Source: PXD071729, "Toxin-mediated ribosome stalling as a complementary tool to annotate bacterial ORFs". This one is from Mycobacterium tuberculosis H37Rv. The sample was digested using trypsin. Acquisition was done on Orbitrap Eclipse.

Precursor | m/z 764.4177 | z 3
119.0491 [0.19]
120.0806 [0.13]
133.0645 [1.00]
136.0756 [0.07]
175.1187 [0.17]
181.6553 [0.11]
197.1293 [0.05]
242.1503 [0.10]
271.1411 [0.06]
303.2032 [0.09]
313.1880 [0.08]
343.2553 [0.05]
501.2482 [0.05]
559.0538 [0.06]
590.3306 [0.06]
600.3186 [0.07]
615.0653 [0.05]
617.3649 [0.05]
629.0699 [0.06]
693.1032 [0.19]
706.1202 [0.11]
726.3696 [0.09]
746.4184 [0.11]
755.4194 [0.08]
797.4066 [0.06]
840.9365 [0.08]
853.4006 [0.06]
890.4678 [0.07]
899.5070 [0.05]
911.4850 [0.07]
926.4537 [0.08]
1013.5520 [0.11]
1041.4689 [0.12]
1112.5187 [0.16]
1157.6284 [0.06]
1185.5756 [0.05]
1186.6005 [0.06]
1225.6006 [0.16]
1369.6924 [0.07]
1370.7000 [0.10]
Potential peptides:
1. GAIAAQVGTALLLADEAGTNAAHR, probability 90%
Molecular formula: C97H163N31O33 | Error: +12.3 ppm | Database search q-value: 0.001 | Measured neutral mass: 2290.231 Da | Residues the ladder does not order: G1-I3, A5-Q6, G8-L12, G18-H23
Assigned peaks: 175.1187 (y1), 726.3696 (y7), 797.4066 (y8), 926.4537 (y9), 1041.4689 (y10), 1112.5187 (y11), 1225.6006 (y12), 840.9365 (y17(2+)), 890.4678 (y18(2+)), 242.1503 (b3), 313.1880 (b4), 271.1411 (internal AAQ)